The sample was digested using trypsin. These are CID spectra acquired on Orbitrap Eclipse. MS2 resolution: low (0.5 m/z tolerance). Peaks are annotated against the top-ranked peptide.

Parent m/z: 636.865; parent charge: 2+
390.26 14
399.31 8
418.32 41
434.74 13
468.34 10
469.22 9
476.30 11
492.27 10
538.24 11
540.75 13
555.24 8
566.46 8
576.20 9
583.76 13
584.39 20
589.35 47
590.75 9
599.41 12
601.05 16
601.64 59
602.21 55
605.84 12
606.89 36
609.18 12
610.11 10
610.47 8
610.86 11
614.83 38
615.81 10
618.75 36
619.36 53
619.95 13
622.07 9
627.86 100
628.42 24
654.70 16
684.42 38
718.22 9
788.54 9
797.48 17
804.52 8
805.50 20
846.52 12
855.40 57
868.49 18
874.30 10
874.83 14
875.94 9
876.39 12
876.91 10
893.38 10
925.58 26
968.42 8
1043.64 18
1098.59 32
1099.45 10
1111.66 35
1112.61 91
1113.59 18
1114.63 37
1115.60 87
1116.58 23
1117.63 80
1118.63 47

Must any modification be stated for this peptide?
Yes. To report: a TMTpro tag on the N-terminus.

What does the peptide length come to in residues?
It contains 8 residues.

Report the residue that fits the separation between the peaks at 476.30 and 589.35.
Peak-to-peak difference 113.05; matches leucine or isoleucine (L/I), residue mass 113.08.

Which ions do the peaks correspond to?
476.30 is y4, 589.35 is y5, 855.40 is y7, 418.32 is b1, 555.24 is b2, 684.42 is b3, 797.48 is b4, 868.49 is b5, 1098.59 is b7, 390.26 is a1, 627.86 is parent-H2O^2, 1099.45 is b7 13C

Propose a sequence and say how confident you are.
[TMTpro]-LHELATER
Confidence: firm

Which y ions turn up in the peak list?
y4, y5 and y7.

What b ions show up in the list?
b1, b2, b3, b4, b5 and b7.

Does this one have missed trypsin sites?
No.

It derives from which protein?
Long-chain-fatty-acid--CoA ligase (KY5_0297c, A0A291Q1D9), residues 35 to 42.